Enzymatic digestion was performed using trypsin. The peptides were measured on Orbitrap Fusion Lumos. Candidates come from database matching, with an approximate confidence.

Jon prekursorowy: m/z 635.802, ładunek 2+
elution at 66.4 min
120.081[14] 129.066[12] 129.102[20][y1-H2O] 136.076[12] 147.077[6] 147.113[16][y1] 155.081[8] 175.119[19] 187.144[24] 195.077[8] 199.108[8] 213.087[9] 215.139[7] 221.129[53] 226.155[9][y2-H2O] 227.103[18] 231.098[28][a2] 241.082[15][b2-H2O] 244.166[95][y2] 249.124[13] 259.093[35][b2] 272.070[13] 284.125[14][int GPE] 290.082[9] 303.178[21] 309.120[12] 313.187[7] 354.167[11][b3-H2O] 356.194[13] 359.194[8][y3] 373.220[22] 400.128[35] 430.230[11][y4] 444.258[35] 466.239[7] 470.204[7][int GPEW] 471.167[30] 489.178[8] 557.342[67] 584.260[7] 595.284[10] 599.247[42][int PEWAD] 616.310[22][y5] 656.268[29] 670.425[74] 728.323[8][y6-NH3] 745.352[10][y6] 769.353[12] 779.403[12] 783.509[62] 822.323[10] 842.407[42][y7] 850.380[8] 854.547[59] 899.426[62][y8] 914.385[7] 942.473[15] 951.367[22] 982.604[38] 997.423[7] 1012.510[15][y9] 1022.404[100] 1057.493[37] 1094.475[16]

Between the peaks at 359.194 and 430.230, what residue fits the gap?
For a gap of 71.036, the match is alanine (A), with residue mass 71.037.

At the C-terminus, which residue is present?
Lysine, i.e. K.

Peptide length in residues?
Number of residues: 11.

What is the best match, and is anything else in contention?
EELGPEWADPK (confidence 99%)
Likely co-fragmented peptide: EC(cam)QALILAPTR (2+, m/z 636.34): y1 175.119, b2 290.082, y3 373.220, y4 444.258, b4 489.178, y5 557.342, y6 670.425, y7 783.509, y8 854.547, y9 982.604